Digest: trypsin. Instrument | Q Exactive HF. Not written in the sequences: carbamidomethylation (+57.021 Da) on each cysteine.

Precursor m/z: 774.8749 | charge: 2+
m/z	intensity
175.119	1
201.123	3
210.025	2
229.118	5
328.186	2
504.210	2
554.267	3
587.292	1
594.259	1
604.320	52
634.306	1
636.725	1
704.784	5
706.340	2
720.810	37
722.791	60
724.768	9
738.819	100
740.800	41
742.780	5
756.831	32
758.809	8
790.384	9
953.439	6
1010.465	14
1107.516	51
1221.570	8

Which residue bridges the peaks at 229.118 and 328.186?
Gap 99.068: valine (V), residue mass 99.068.

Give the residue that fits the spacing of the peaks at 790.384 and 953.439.
With a residue mass of 163.063, tyrosine (Y) matches the gap of 163.055.

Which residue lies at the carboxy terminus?
R = arginine.

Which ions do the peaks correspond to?
y1 = 175.12, y5 = 604.32, y7 = 790.38, y8 = 953.44, y9 = 1010.47, y10 = 1107.52, y10^2+ = 554.27, y11 = 1221.57, b2 = 229.12, b3 = 328.19, y5-NH3 = 587.29, a2 = 201.12, PGYAD internal = 504.21

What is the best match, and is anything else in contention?
DLVNPGYADPFNAR
Confidence in the match: 99%
Not ruled out: none in contention